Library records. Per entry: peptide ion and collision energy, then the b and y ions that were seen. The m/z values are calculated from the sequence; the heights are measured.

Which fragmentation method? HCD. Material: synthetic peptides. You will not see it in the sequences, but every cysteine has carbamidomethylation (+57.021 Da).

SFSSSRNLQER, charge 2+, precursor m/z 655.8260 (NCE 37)
[175.1190,1000][y1] [235.1077,701][b2] [304.1616,107][y2]
[322.1397,128][b3] [408.2278,32][y6++] [432.2201,165][y3]
[451.7438,76][y7++] [495.2598,74][y8++] [504.2489,24][b9++]
[538.7758,136][y9++] [545.3042,163][y4] [612.3100,57][y10++]
[652.3049,129][b6] [659.3471,384][y5] [766.3478,141][b7]
[879.4319,145][b8] [1007.4905,179][b9] [1136.5331,265][b10]

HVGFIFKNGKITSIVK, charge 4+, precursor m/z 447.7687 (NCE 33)
[147.1128,1000][y1] [237.1346,644][b2] [246.1812,495][y2]
[294.1561,170][b3] [359.2653,95][y3] [412.2554,43][y11+++]
[414.5766,66][b11+++] [441.2245,773][b4] [446.2973,201][y4]
[480.2979,161][y9++] [514.9645,46][b14+++] [544.3453,172][y10++]
[547.3450,493][y5] [554.3085,442][b5] [564.8193,195][b10++]
[617.8795,153][y11++] [621.3613,66][b11++] [660.4291,178][y6]
[701.3770,163][b6] [959.5884,65][y9]

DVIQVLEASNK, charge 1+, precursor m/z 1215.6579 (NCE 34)
[147.1128,50][y1] [215.1026,354][b2] [261.1557,114][y2]
[328.1867,609][b3] [348.1878,225][y3] [419.2249,514][y4]
[456.2453,959][b4] [548.2675,426][y5] [555.3137,1000][b5]
[661.3515,484][y6] [668.3978,292][b6] [760.4199,212][y7]
[797.4404,166][b7] [868.4775,121][b8] [888.4785,128][y8]
[955.5095,30][b9] [1001.5626,54][y9] [1100.6310,17][y10]

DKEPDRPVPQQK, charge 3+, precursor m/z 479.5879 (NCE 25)
[147.1128,59][y1] [244.1292,155][b2] [371.1799,33][b6++]
[373.1718,215][b3] [426.7561,103][y7++] [469.2405,61][b8++]
[500.2827,81][y4] [532.7960,1000][y9++] [581.7962,96][b10++]
[597.3173,896][y10++] [645.8255,44][b11++]

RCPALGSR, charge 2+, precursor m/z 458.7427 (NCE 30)
[175.1190,838][y1] [317.1390,216][b2] [598.3130,545][b5]
[600.3464,1000][y6] [655.3344,186][b6] [742.3665,479][b7]
[760.3770,859][y7]

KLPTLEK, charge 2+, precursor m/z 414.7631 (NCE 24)
[147.1128,57][y1] [242.1863,114][b2] [276.1554,26][y2]
[294.1736,62][y5++] [339.2391,2][b3] [341.7103,1][b6++]
[350.7156,7][y6++] [389.2395,29][y3] [440.2867,3][b4]
[490.2871,22][y4] [553.3708,8][b5] [587.3399,1000][y5]
[682.4134,30][b6] [700.4240,169][y6]

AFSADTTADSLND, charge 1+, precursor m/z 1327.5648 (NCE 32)
[219.1128,1000][b2] [248.0877,600][y2] [306.1448,981][b3]
[377.1819,439][b4] [492.2089,973][b5] [593.2566,857][b6]
[694.3043,550][b7] [765.3414,257][b8]

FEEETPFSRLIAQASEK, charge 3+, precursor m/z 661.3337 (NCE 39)
[147.1128,836][y1] [276.1554,331][y2] [277.1183,1000][b2]
[363.1874,659][y3] [406.1609,140][b3] [434.2245,492][y4]
[508.2984,37][y9++] [551.8144,59][y10++] [562.2831,112][y5]
[625.3486,109][y11++] [633.3203,511][y6] [673.8750,889][y12++]
[724.3988,295][y13++] [746.4043,135][y7] [788.9201,187][y14++]
[853.4414,276][y15++] [859.4883,89][y8] [917.9627,105][y16++]
[918.4442,70][b16++] [1102.6215,114][y10] [1249.6899,68][y11]
[1346.7427,355][y12] [1447.7904,44][y13]

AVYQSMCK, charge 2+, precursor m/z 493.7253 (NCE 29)
[147.1128,40][y1] [171.1128,275][b2] [307.1435,231][y2]
[327.1409,10][y5++] [334.1761,24][b3] [408.6726,138][y6++]
[438.1839,109][y3] [458.2068,9][y7++] [525.2159,589][y4]
[549.2667,3][b5] [653.2745,256][y5] [816.3379,1000][y6]
[915.4063,34][y7]

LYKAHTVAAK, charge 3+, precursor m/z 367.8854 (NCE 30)
[147.1128,721][y1] [218.1499,369][y2] [277.1547,87][b2]
[289.1870,337][y3] [313.6847,341][y6++] [349.2032,168][y7++]
[388.2554,327][y4] [413.2507,682][y8++] [489.3031,541][y5]
[494.7823,646][y9++] [626.3621,372][y6] [697.3992,1000][y7]

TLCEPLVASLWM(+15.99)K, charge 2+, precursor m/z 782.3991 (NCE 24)
[147.1128,44][y1] [215.1390,357][b2] [294.1482,90][y2]
[375.1697,329][b3] [480.2275,144][y3] [504.2122,390][b4]
[530.7966,335][y9++] [593.3116,58][y4] [595.3179,15][y10++]
[601.2650,21][b5] [675.3333,512][y11++] [680.3436,211][y5]
[714.3491,56][b6] [731.8752,28][y12++] [751.3807,395][y6]
[813.4175,91][b7] [850.4492,135][y7] [884.4546,39][b8]
[963.5332,45][y8] [971.4866,11][b9] [1060.5859,1000][y9]
[1084.5707,10][b10] [1189.6285,211][y10] [1270.6500,6][b11]
[1349.6592,217][y11] [1417.6854,8][b12] [1462.7433,1][y12]

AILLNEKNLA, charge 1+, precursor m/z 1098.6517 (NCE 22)
[298.2125,39][b3] [411.2966,37][b4] [445.2769,140][y4]
[525.3395,43][b5] [574.3195,85][y5] [654.3821,167][b6]
[688.3624,100][y6] [782.4771,200][b7] [801.4465,68][y7]
[896.5200,296][b8] [914.5306,90][y8] [1009.6041,1000][b9]

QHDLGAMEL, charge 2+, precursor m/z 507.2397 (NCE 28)
[132.1019,686][y1] [261.1445,113][y2] [266.1248,60][b2]
[392.1850,73][y3] [494.2358,80][b4] [551.2573,92][b5]
[622.2944,1000][b6] [753.3348,785][b7] [882.3774,422][b8]